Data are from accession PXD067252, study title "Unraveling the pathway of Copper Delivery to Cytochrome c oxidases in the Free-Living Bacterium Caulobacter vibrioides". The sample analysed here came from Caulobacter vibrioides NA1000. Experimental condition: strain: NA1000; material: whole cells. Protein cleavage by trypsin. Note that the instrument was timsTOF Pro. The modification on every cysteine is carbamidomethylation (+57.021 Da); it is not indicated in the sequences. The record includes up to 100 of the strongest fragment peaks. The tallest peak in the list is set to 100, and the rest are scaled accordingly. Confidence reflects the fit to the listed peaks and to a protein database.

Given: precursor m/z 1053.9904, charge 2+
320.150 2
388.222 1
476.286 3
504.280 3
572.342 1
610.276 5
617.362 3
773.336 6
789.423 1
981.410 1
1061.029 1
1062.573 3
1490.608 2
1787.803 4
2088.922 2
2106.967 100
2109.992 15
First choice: YGVLALGDSSYAHYCAFGR
Certainty: high, 90%
Other contenders: none
Modified residues: only the fixed ones
Formula: C95H135N25O28S
Theoretical neutral mass: 2105.9629 Da
Mass error: +1.6 ppm
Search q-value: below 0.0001
Protein's organism: Caulobacter vibrioides
Neutral mass: 2105.966 Da
Peak annotations: a5 at 476.29 | b5 at 504.28 | y5 at 610.28 | b6 at 617.36 | y6 at 773.34 | y13 at 1490.61 | y16 at 1787.80 | prec at 2106.97